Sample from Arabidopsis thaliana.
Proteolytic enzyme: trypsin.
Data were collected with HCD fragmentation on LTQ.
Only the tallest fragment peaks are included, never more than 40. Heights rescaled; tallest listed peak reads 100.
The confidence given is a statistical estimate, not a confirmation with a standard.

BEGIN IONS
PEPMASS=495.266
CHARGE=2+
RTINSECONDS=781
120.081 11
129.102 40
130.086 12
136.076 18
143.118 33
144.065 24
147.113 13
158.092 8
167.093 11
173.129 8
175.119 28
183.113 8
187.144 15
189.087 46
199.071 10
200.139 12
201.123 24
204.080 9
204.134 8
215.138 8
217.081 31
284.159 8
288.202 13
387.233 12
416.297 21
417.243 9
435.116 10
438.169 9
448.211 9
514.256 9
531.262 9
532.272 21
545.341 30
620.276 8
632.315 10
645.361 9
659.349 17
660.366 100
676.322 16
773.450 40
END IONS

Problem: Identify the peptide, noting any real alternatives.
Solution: DTIDELRK
Est. probability: 99%
Close rivals: none

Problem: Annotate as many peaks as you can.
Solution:
y1 147.113
y3 416.297
y4 545.341
y5 660.366
y6 773.450
y6^2 387.233
b2 217.081
y1-18 129.102
y1-17 130.086
b2-18 199.071
a2 189.087
int. TI-28 187.144
int. TI 215.138

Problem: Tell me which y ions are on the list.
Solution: y1, y3, y4, y5 and y6.

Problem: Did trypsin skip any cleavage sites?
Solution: Missed cleavages: 1; C-terminal to R7.

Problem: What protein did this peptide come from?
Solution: Probable sucrose-phosphatase 2 (SPP2, Q9SJ66), residues 334 to 341 (not unique: other genes encoding it, 1).

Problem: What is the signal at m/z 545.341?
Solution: Peak at m/z 545.341, assigned y4: the last 4 residues (ELRK), charge 1+.